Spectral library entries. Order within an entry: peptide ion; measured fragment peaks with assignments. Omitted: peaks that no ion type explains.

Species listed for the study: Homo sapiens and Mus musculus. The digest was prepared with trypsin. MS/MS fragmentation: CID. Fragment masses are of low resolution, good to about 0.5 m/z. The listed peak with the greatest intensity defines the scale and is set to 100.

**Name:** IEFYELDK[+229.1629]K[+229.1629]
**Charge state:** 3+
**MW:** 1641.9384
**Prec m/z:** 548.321
       m/z       Int. Annotation
--------------------------------
     215.2          6         a2
     243.2         14         b2
     367.2         11       y2++
     376.2         13         y1
     377.2          3    y1 iso1
     390.3          7         b3
     391.4          1    b3 iso1
     424.9         20       y3++
     467.7         17      y7+++
     481.3         14       y4++
     536.9         12   y5-H2O++
     542.5          3   p-H2O+++
     627.6         29       y6++
     634.6         16       b8++
     682.3          5         b5
     683.4          1    b5 iso1
     701.2        100       y7++
     765.8          6       y8++
     795.4          4         b6
     796.4          1    b6 iso1
     910.4          2         b7
How sure: 0.99

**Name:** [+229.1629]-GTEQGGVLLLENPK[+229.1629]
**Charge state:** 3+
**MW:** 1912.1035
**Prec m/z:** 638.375
       m/z       Int. Annotation
--------------------------------
     376.3         15         y1
     429.9          8       b7++
     473.3         76         y2
     474.3         11    y2 iso1
     486.3         31       b8++
     542.9        100       b9++
     587.4         26         y3
     599.3         62      b10++
     663.8         23      b11++
     716.3         17         y4
     720.9          9      b12++
     812.5          5     y5-NH3
     829.7          9         y5
     858.4         15         b7
     925.6          4     y6-NH3
     971.5         15         b8
     972.6          6    b8 iso1
    1084.6         16         b9
How sure: 0.99